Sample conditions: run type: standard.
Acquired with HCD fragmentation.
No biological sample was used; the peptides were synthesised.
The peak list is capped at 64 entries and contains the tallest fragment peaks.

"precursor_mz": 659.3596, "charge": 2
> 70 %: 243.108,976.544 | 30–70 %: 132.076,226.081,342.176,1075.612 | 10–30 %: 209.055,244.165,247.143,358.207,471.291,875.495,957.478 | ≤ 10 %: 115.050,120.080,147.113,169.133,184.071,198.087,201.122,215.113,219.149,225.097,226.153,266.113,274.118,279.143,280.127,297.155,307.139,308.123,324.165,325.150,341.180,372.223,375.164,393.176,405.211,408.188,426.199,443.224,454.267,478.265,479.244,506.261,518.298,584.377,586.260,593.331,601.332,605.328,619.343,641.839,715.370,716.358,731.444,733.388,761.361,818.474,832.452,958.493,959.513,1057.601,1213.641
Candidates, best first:
1) NQVTGSFILNPK, 99%
Molecular formula: C59H96N16O18 | Monoisotopic mass: 1316.7089 Da | Precursor mass error: -3.2 ppm | Explained intensity: 71% | Bonds covered: 10 of 11 | Order not shown by the fragments: N1-Q2
Peaks accounted for: imm. F = 120.080; y1 = 147.113; internal-VT = 201.122; a2 = 215.113; b2-H2O = 225.097; b2-NH3 = 226.081; y2-H2O = 226.153; b2 = 243.108; y2 = 244.165; b3-H2O = 324.165; b3-NH3 = 325.150; y3-NH3 = 341.180; b3 = 342.176; y3 = 358.207; internal-TGSF = 393.176; internal-GSFI = 405.211; b4-NH3 = 426.199; b4 = 443.224; y4-NH3 = 454.267; y4 = 471.291; y5 = 584.377; y11-H2O++ = 593.331; y6 = 731.444; y7 = 818.474; y8 = 875.495; y9-NH3 = 959.513; y9 = 976.544; y10-H2O = 1057.601; y10 = 1075.612